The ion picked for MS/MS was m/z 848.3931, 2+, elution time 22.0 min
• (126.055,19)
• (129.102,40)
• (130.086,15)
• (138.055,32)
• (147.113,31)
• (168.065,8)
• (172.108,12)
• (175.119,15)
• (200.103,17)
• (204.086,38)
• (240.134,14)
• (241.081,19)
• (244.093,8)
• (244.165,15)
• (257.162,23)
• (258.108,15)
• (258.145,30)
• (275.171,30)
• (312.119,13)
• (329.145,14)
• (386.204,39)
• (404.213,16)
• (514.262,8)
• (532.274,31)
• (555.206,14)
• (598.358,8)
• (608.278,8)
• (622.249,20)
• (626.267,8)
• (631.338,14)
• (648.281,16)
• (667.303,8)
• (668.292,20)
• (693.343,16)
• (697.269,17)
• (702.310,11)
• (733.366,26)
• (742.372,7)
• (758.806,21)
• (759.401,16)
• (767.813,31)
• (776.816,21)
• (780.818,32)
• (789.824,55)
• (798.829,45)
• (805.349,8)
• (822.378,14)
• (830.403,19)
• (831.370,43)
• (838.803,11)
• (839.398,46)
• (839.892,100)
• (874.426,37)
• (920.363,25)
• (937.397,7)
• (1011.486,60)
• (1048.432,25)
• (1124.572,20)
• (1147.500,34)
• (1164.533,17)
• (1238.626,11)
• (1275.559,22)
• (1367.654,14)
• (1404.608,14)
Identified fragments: y1 (147.113), y2 (275.171), y3 (404.213), y4 (532.274), y5 (631.338), y6 (759.401), y7 (874.426), y8 (1011.486), y9 (1124.572), y10 (1238.626), y11 (1367.654), b2 (200.103), b3 (329.145), b7 (822.378), b8 (937.397), b10 (1164.533), y1-H2O (129.102), y1-NH3 (130.086), y2-H2O (257.162), y2-NH3 (258.145), y3-H2O (386.204), y4-H2O (514.262), y6-NH3 (742.372), b3-NH3 (312.119), b5-NH3 (555.206), b6-H2O (667.303), b6-NH3 (668.292), b7-NH3 (805.349), b8-NH3 (920.363), b9-NH3 (1048.432), b10-NH3 (1147.500), b11-NH3 (1275.559), b12-NH3 (1404.608), b12-H2O++ (702.310), a2 (172.108), parent-H2O++ (839.398), parent-NH3++ (839.892), internal-EN (244.093), internal-QE (258.108)
Assignment: QAEENLHDQVQEQK
Confidence: 90%
Mods: none; Precursor mass error: -8.5 ppm; Backbone bonds with an ion: 12 of 13; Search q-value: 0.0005; From protein: Early endosome antigen 1 (Eea1, Q8BL66); Neutral mass: 1694.772 Da; Order not fixed by the main ion series: Q1-A2

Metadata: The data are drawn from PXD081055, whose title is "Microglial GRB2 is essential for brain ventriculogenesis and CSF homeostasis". The sample comes from Mus musculus. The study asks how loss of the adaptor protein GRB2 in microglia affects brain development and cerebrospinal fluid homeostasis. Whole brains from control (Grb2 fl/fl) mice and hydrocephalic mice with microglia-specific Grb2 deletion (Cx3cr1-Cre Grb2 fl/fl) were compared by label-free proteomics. Conditions of this sample: material: whole brain; genotype: wild type (Grb2 fl/fl control). Cleavage enzyme: trypsin. Peptides were fragmented with HCD and the spectra were recorded on Q Exactive Plus.